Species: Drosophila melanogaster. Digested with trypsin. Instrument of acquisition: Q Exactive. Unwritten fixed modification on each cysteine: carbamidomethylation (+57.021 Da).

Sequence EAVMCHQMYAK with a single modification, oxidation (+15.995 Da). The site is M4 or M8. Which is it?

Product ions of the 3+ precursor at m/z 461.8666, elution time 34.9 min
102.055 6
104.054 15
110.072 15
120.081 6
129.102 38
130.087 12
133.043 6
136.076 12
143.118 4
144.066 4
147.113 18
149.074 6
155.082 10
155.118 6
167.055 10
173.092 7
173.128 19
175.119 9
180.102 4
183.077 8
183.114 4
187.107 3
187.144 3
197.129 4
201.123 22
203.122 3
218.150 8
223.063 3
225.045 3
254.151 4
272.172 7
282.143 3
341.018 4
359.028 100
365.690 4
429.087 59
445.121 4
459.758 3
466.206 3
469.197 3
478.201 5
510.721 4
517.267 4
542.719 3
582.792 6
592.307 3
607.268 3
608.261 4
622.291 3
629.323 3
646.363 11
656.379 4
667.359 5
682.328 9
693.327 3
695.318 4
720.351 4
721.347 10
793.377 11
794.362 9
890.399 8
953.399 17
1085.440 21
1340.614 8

Modified at M8: EAVMCHQM(+15.99)YAK. ion(s): y6 at 793.377 and y7 at 953.399 | fits: M8 | does not fit: M4.

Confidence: probable, 95%
Explained peaks:
102.06	a1
104.05	M immonium
110.07	H immonium
129.10	y1-H2O
130.09	y1-NH3
133.04	C(cam) immonium
136.08	Y immonium
147.11	y1
173.09	a2
183.08	b2-H2O
201.12	y2-NH3
218.15	y2
282.14	b3-H2O
510.72	y8-CH4SO++
542.72	y8++
592.31	y5-CH4SO
793.38	y6
953.40	y7